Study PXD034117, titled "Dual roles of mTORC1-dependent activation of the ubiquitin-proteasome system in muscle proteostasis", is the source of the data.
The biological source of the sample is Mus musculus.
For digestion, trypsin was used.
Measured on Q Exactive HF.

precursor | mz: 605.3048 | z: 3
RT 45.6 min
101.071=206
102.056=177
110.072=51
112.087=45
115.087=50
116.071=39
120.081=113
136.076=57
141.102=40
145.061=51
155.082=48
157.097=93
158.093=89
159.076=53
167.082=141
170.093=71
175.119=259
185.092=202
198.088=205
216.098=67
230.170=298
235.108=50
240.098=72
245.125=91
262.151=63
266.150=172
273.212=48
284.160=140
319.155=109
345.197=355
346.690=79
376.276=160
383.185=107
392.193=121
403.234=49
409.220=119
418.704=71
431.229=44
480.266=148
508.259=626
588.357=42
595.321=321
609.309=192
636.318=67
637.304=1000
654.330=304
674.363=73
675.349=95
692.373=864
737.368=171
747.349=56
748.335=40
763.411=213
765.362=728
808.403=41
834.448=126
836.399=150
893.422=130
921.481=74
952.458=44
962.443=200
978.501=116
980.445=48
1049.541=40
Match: [+229.1629]-DYEQAGSAAPSVFSR
Posterior probability: 0.99
Backbone bonds with an ion: 13 of 14; Source protein: Musculoskeletal embryonic nuclear protein 1 (Mustn1, Q99JI1); Taxon: Mus musculus; Measured neutral mass: 1812.893 Da; Residues whose order the peaks leave open: S11-V12
Fragment ions:
y1+	175.119
y2+	262.151
y3+	409.220
y5+	595.321
y6+	692.373
y6++	346.690
y7+	763.411
y8+	834.448
y9+	921.481
y10+	978.501
y11+	1049.541
b1+	345.197
b2+	508.259
b3+	637.304
b4+	765.362
b5+	836.399
b6+	893.422
b7+	980.445
y1-NH3+	158.093
y2-NH3+	245.125
y3-NH3+	392.193
y6-H2O+	674.363
y6-NH3+	675.349
b4-H2O+	747.349
b4-NH3+	748.335
b7-H2O+	962.443
a2+	480.266
a3+	609.309
a4+	737.368
a5+	808.403
a7+	952.458
internal GS	145.061
internal PS-CO	157.097
internal SA	159.076
internal PS-H2O	167.082
internal PS	185.092
internal AGS-H2O	198.088
internal AGS	216.098
internal FS	235.108
internal PSV-H2O	266.150
internal PSV	284.160
internal PSVF	431.229
Q immonium	101.071
E immonium	102.056
R-NH3 immonium	112.087
F immonium	120.081
Y immonium	136.076
tag ion	230.170